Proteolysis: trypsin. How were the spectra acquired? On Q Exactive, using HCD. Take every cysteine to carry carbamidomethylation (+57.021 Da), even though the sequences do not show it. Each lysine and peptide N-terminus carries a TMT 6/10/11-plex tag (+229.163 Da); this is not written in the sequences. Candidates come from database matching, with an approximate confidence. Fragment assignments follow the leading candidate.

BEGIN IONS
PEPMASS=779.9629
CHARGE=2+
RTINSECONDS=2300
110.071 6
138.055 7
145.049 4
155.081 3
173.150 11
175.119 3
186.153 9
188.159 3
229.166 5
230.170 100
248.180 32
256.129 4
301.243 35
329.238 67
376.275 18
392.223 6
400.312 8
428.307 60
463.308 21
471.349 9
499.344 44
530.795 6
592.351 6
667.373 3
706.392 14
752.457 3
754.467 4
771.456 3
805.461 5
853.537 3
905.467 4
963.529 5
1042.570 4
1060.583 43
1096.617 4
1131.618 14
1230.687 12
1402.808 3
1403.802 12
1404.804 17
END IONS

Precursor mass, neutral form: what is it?
The value is 1557.911 Da, the product of (m/z − 1.00728) and 2.

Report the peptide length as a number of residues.
The peptide is 11 residues long.

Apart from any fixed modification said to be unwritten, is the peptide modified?
No, none to report.

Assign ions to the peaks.
376.275	y1 +K
463.308	y2 +S
592.351	y3 +E
706.392	y4 +N
805.461	y5 +V
963.529	y7 +GT
1060.583	y8 +P
530.795	y8^2
1131.618	y9 +A
1230.687	y10 +V
329.238	b1 +V
428.307	b2 +V
499.344	b3 +A
754.467	b6 +PGT
853.537	b7 +V
1096.617	b9 +NE
1042.570	y8-18
301.243	a1
400.312	a2
471.349	a3
771.456	precursor-17^2
155.081	int. PG
256.129	int. PGT
230.170	whole tag

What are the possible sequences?
VVAPGTVNESK
Assignment confidence: secure

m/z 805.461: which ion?
Ion: y5. m/z: 805.461. Corresponds to the last 5 residues (VNESK), charge 1+.

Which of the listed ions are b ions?
b1, b2, b3, b6, b7 and b9.

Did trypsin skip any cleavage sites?
No missed sites.

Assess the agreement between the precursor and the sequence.
Theoretical m/z 779.9639; mass error -1.3 ppm.